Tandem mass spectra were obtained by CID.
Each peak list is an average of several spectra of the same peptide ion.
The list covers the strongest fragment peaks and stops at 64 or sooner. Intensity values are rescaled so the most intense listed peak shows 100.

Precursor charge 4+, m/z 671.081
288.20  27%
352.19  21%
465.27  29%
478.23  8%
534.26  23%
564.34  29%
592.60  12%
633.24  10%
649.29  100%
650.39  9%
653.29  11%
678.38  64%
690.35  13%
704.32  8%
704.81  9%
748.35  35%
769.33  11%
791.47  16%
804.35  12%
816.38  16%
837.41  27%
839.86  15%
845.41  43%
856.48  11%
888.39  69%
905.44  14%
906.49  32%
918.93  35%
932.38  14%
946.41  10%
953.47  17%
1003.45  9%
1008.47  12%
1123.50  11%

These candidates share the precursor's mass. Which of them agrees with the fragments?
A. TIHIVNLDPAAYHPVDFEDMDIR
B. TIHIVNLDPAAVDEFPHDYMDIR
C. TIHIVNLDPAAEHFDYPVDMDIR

C, peptide TIHIVNLDPAAEHFDYPVDMDIR.

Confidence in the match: 99%
Fragment matches: 288.20 [y2], 352.19 [b3], 465.27 [b4], 534.26 [y4], 564.34 [b5], 592.60 [y15+++], 649.29 [y5], 650.39 [a6], 653.29 [PAAEHF internal], 678.38 [b6], 704.32 [y11++], 704.81 [y11++ isotope], 748.35 [y6], 791.47 [b7], 804.35 [y13++], 837.41 [b15++], 839.86 [y14++], 845.41 [y7], 888.39 [y15++], 906.49 [b8], 918.93 [b16++], 1008.47 [y8], 1123.50 [y9]